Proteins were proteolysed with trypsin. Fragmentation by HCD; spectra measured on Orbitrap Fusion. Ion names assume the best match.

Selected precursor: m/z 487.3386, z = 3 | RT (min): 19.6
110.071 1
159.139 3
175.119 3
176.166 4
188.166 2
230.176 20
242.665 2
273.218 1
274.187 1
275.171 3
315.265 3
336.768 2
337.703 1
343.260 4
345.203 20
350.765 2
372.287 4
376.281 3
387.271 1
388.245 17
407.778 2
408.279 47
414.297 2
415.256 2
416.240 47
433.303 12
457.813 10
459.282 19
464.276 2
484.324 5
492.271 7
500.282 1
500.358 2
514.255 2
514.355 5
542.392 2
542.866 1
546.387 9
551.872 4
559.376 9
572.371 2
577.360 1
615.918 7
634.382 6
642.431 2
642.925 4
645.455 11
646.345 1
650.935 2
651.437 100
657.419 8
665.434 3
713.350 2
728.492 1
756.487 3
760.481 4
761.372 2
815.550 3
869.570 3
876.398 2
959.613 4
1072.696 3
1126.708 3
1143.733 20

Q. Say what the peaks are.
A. 408.279 (b_3 2+) | 433.303 (y_2) | 645.455 (y_4) | 457.813 (b_4 2+) | 546.387 (y_3) | 559.376 (y_6 2+) | 514.355 (b_5 2+) | 343.260 (b_1) | 760.481 (y_5) | 815.550 (b_3) | 376.281 (y_1) | 315.265 (a_1) | 350.765 (b_2 2+) | 572.371 (K(+229.16)DV internal) | 542.866 (b_6 2+)

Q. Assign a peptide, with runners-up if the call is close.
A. (+229.16)-IK(+229.16)DVIGK(+229.16), probability 0.99

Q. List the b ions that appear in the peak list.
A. b1, b2, b3, b4, b5 and b6.